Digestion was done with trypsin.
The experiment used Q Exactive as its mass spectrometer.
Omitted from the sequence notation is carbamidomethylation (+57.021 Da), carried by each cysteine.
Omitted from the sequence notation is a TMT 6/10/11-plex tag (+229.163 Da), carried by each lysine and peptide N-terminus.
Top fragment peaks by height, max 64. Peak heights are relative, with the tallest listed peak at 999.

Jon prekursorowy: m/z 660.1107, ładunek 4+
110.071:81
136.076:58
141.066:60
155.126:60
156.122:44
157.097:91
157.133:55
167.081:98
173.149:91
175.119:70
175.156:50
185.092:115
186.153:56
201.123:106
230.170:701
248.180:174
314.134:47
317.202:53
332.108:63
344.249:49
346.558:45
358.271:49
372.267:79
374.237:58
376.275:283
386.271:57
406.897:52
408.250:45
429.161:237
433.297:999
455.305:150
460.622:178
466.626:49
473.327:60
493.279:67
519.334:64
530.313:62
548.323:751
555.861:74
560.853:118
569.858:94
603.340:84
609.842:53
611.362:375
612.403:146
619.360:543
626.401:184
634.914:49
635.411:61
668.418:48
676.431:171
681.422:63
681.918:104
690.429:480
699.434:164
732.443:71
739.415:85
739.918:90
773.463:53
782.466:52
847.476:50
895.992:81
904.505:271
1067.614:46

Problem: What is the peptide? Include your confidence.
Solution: {"RKPS[Phospho]QTLQPSEDLADGK": "firm, 99%"}

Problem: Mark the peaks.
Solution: y_2+ = 433.30, y_3+ = 548.32, intact tag = 230.17, y_4+ = 619.36, b_8-H3PO4++ = 690.43, y_1+ = 376.28, b_12-H3PO4++ = 904.51, int. PSED = 429.16, b_7-H3PO4++ = 626.40, b_4-H3PO4++ = 455.31, int. PS = 185.09, int. PS-H2O = 167.08, b_6-H3PO4++ = 569.86, int. PS-CO = 157.10, b_8++ isotope = 739.92, b_8++ = 739.42, b_2++ = 372.27, y_5+ = 732.44, b_8+++ = 493.28, b_5-H3PO4++ = 519.33, int. SED = 332.11, y_3-H2O+ = 530.31, b_1+ = 386.27, b_6-H2O++ = 609.84, b_10-H3PO4++ = 782.47, y_6+ = 847.48, int. PSE = 314.13

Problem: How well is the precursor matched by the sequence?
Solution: Calc. m/z 660.1109, error -0.2 ppm.

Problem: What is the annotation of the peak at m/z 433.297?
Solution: The m/z 433.297 peak is y_2+, meaning the last 2 residues (GK), charge 1+.

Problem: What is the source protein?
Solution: PR domain zinc finger protein 2 (PRDM2, Q13029), residues 418 to 434.

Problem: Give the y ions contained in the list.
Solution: y1, y2, y3, y4, y5 and y6.